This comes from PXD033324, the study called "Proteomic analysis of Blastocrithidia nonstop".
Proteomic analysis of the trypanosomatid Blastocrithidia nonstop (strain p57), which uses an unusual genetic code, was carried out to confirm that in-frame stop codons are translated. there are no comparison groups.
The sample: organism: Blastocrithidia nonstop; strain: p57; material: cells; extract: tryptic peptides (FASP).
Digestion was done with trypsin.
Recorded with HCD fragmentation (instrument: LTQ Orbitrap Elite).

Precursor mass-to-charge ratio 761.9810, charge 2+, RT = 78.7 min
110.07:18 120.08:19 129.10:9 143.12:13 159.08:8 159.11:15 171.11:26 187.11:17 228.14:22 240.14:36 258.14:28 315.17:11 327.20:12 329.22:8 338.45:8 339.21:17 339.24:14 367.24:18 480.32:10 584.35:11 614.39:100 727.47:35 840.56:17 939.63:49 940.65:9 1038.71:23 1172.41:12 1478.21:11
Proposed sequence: VASVQVVIIPVGITK, very high
Mods: none | Formula: C71H127N17O19 | Calculated mass: 1521.9494 Da | Bonds covered: 7 of 14 | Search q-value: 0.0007
Identified fragments:
110.07 18 unknown
120.08 19 unknown
129.10 9 y(1)-H2O+
143.12 13 a(2)+
159.08 8 internal AS
159.11 15 internal SV-CO
171.11 26 b(2)+
187.11 17 internal SV
228.14 22 internal VQ
240.14 36 b(3)-H2O+
258.14 28 b(3)+
315.17 11 internal SVQ
327.20 12 internal VQV
329.22 8 unknown
338.45 8 unknown
339.21 17 b(4)-H2O+
339.24 14 unknown
367.24 18 internal IPVG
480.32 10 unknown
584.35 11 b(6)+
614.39 100 y(6)+
727.47 35 y(7)+
840.56 17 y(8)+
939.63 49 y(9)+
940.65 9 unknown
1038.71 23 y(10)+
1172.41 12 unknown
1478.21 11 unknown